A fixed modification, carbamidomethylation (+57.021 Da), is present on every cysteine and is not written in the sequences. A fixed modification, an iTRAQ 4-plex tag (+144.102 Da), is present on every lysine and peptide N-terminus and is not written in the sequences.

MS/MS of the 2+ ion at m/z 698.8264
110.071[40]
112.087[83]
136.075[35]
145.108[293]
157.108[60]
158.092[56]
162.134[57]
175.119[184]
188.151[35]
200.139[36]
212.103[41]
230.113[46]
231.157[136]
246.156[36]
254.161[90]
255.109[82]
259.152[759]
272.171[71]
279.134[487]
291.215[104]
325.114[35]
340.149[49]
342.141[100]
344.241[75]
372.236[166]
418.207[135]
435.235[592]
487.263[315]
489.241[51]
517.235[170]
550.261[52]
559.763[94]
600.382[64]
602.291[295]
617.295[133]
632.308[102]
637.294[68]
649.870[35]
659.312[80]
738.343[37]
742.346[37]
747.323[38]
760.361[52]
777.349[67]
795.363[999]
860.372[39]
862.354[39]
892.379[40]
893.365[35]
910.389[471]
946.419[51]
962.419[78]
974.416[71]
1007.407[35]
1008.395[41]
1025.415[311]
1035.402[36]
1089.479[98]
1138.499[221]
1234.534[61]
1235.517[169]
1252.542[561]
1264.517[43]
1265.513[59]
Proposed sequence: NIDDGTSDRPY
How sure: 99%
Modified residues: only the fixed ones
Elemental formula: C55[13C]3H89N16[15N]O23
Monoisotopic mass: 1395.6388 Da
Matched intensity: 68%
Cleavages seen: 9 of 10
Source protein: Large ribosomal subunit protein eL27 (Rpl27, P61358)
Position in protein: 28-38
Species: Mus musculus
Neutral mass: 1395.638 Da
Stretches of unproven order: P10-Y11
Explained peaks:
112.09	immonium R-NH3
136.08	immonium Y
145.11	whole tag
231.16	a1
254.16	RP internal
259.15	b1
279.13	y2
344.24	a2
372.24	b2
418.21	y3-NH3
435.24	y3
487.26	b3
550.26	y4
559.76	b9++
602.29	b4
637.29	y5
659.31	b5
738.34	y6
742.35	b6-H2O
760.36	b6
777.35	y7-H2O
795.36	y7
892.38	y8-H2O
893.37	y8-NH3
910.39	y8
962.42	b8
1007.41	y9-H2O
1008.40	y9-NH3
1025.42	y9
1138.50	y10

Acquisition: Species sampled: Mus musculus. Enzyme: trypsin. For these measurements the instrument was Q Exactive.